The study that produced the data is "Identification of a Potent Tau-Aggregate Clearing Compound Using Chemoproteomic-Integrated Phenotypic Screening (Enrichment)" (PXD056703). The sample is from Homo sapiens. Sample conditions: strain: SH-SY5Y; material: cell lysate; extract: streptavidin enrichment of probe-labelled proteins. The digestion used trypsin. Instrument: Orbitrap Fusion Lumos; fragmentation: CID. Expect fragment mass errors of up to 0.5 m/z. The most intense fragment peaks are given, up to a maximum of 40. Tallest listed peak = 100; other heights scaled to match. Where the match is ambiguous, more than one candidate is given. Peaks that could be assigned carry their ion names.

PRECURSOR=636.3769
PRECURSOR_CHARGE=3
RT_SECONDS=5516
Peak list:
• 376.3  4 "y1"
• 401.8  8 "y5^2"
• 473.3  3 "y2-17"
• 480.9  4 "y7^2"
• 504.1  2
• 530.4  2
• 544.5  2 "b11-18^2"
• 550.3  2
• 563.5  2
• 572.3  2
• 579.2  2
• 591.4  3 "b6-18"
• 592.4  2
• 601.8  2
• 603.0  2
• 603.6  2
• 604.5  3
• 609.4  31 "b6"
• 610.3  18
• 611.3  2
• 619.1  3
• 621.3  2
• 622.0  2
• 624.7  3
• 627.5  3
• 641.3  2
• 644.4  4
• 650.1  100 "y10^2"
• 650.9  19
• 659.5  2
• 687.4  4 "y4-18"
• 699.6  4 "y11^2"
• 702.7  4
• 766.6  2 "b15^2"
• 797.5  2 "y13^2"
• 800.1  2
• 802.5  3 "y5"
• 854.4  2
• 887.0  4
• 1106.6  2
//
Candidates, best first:
  LLSPVVPQISAPQSNK[TMT6plex] (fairly high, 90%)
Modifications: a TMT 6/10/11-plex tag on K16; Formula: C83[13C]4H148N21[15N]O25; Calculated mass: 1906.1091 Da; Precursor mass error: -0.1 ppm; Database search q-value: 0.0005; Protein's organism: Homo sapiens; Observed mass: 1906.109 Da